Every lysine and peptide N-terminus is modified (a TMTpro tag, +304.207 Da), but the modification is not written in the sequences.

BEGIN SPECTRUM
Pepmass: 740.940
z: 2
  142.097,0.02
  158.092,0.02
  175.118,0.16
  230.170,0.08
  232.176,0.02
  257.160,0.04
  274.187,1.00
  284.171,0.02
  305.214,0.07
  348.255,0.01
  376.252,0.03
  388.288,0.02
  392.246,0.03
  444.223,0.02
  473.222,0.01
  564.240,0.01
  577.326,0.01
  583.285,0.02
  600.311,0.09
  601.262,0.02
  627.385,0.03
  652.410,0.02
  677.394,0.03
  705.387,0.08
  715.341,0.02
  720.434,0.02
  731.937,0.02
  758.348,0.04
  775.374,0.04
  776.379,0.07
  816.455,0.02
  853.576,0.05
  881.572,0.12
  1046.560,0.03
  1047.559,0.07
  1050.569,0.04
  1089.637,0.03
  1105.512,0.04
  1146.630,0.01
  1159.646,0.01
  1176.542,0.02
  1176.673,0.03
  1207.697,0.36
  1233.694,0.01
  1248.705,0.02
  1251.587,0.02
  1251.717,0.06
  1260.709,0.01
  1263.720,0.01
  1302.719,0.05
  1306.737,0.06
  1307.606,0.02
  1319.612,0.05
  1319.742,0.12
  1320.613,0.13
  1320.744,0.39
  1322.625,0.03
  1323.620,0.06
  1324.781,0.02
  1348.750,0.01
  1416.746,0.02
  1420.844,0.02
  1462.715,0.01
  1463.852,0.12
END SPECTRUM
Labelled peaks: {"175.118": "y1 +R", "274.187": "y2 +V", "600.311": "y6", "1089.637": "y8 +GK", "392.246": "b1 +S", "881.572": "b3 +GK", "1207.697": "b7", "158.092": "y1-NH3", "257.160": "y2-NH3", "583.285": "y6-NH3", "853.576": "a3", "731.937": "parent-H2O++", "305.214": "tag ion"}
Best match: SGKPGGDVR (98%)
PTMs: only the fixed ones
Formula: C51[13C]14H111N15[15N]4O19
Monoisotopic mass: 1479.8655 Da
Share of listed intensity explained: 49%
Backbone bonds with an ion: 4 of 8
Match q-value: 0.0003
Organism: Mus musculus
Measured neutral mass: 1479.865 Da
Stretches of unproven order: G2-K3, P4-D7

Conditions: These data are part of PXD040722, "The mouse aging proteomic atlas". The sample was obtained from Mus musculus. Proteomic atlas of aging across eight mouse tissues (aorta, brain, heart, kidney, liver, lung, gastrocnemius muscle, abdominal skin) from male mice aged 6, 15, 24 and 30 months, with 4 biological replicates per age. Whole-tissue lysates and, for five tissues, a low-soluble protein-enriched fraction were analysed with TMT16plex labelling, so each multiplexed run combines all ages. Conditions of this sample: strain: C57BL/6J; genotype: wild type; mixed in run: ages 6, 15, 24 and 30 months. The peptides come from proteins digested with trypsin. The instrument was Orbitrap Fusion Lumos.